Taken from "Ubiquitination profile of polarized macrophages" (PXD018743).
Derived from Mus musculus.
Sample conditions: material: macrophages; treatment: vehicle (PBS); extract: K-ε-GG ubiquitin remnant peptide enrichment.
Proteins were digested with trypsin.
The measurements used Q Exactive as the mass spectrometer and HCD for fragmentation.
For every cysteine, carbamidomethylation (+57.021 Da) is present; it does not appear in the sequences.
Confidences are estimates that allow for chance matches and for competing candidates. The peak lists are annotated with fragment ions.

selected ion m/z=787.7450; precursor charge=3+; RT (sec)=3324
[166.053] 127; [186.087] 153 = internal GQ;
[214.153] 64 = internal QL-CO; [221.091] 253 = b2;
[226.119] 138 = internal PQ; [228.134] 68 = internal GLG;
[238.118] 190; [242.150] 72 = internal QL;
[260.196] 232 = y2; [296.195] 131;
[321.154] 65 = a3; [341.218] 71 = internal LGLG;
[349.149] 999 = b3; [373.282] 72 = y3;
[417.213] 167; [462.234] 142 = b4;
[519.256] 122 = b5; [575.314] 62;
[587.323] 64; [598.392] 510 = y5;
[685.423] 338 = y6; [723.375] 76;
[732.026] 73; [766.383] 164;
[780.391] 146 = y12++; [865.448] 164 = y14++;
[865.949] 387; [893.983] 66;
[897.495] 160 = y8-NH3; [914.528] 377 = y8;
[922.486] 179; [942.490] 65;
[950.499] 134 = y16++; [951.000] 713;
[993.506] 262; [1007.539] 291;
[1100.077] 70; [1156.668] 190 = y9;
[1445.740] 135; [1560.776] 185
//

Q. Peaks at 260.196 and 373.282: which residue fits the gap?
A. A difference of 113.086 is observed; it matches leucine or isoleucine (L/I), residue mass 113.084.

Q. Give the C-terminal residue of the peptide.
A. Lysine (K).

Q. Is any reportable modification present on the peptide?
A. Yes, it bears a diglycine remnant of ubiquitin on K12.

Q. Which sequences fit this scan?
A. YGQLGLGIDCQK(gg)QTSPQLIK
How sure: almost certain

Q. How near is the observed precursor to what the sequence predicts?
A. By calculation the m/z is 787.7459, which means an error of -1.1 ppm.

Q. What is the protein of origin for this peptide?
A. Probable E3 ubiquitin-protein ligase HERC4 (Herc4, Q6PAV2), residues 166 to 185.